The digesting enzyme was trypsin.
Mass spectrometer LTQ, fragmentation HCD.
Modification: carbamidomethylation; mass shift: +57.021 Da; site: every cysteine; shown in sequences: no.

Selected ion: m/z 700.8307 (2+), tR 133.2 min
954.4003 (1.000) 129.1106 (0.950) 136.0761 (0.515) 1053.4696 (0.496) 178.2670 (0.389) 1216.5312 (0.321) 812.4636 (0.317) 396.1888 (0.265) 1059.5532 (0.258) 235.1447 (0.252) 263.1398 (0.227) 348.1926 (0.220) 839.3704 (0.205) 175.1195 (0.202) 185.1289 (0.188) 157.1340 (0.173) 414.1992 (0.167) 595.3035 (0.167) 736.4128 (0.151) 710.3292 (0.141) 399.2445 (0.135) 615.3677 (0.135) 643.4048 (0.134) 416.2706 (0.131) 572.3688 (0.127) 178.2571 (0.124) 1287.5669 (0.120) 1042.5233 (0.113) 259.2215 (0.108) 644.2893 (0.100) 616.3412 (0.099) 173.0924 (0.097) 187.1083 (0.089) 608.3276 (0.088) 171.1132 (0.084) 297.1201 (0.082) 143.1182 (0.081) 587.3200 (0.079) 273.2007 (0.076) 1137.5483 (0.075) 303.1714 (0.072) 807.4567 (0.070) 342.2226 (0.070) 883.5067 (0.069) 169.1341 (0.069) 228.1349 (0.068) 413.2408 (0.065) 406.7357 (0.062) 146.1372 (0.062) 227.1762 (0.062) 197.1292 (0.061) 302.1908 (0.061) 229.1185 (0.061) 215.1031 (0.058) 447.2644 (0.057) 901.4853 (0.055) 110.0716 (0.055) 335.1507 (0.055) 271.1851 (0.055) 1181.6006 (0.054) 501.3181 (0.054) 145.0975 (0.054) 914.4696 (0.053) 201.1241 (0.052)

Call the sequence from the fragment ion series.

For the precursor at m/z 700.8307 in charge state 2+, the neutral mass is 1399.647 Da.

y ions: C-terminus first, starting mass water plus a proton (19.018):
y1 175.1195: +156.1017 = R
y2 335.1507: +160.0312 = C(+57.02)
y4 595.3035: +260.1528 = possibly F + L/I
y5 710.3292: +115.0257 = D
y6 839.3704: +129.0412 = E
y7 954.4003: +115.0299 = D
y8 1053.4696: +99.0693 = V
y9 1216.5312: +163.0616 = Y
y10 1287.5669: +71.0357 = A
From the end of the y ladder to the whole peptide (MH+): 113.09 = L/I

b series, read from the N-terminus, starting from a proton (1.007):
b2 185.1289: +184.1216 = possibly A + L/I
b3 348.1926: +163.0637 = Y
b4 447.2644: +99.0718 = V

Putting the steps together: LAYVDED(260.1528 Da)CR. This is not a full sequence. Any L could be I.

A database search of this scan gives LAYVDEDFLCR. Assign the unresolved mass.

260.1528: FL, 260.152 by calculation
Total: 1399.644 Da calculated, 1399.647 Da from the precursor.

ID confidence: 0.99
What each peak is:
- 954.4003: y7
- 136.0761: imm(Y)
- 1053.4696: y8
- 1216.5312: y9
- 348.1926: b3
- 839.3704: y6
- 175.1195: y1
- 185.1289: b2
- 157.1340: a2
- 595.3035: y4
- 710.3292: y5
- 1287.5669: y10
- 644.2893: y10(2+)
- 447.2644: b4
- 335.1507: y2